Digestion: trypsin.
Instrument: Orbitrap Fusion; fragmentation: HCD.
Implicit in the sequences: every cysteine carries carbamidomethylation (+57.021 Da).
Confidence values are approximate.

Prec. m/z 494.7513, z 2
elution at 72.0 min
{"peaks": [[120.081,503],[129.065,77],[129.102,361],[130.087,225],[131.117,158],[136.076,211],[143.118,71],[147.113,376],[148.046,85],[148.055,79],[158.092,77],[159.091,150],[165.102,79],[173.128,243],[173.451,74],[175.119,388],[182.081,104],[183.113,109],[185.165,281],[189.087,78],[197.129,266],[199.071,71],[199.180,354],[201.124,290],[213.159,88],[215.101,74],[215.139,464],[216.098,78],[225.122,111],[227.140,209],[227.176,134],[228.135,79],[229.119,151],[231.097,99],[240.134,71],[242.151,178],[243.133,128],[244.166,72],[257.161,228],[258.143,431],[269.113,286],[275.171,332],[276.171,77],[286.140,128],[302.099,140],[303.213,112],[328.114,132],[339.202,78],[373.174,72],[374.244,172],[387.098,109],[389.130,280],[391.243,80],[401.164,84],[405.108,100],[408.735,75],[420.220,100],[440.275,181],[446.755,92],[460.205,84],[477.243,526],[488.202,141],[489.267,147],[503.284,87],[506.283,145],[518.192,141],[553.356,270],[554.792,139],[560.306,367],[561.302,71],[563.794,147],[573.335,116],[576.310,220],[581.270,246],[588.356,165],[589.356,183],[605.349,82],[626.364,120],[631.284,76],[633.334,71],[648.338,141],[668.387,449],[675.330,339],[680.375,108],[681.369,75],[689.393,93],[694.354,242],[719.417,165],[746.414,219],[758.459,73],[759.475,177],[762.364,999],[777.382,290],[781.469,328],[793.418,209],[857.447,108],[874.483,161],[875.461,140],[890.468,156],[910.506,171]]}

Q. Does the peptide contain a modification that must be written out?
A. Yes. Modification entry: acetylation on the N-terminus.

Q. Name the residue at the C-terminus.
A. It is lysine (K).

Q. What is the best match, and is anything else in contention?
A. [+42.0106]-ALSDADVQK, 99%

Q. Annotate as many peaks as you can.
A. 147.113: y1, 275.171: y2, 374.244: y3, 489.267: y4, 560.306: y5, 675.330: y6, 762.364: y7, 227.140: b2, 129.102: y1-H2O, 130.087: y1-NH3, 257.161: y2-H2O, 258.143: y2-NH3, 373.174: y7-NH3²⁺, 857.447: y8-H2O, 286.140: int(ADV), 302.099: int(DAD), 389.130: int(SDAD)

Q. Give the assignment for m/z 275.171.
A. That's y2 at m/z 275.171, in other words the last 2 residues (QK), charge 1+.

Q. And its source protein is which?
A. V-type proton ATPase subunit E 1 (ATP6V1E1, P36543), residues 2 to 10.

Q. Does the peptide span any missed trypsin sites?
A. Missed cleavages: none.

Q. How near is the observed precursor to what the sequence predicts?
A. From the calculated m/z, 494.7509, an error of +0.8 ppm follows.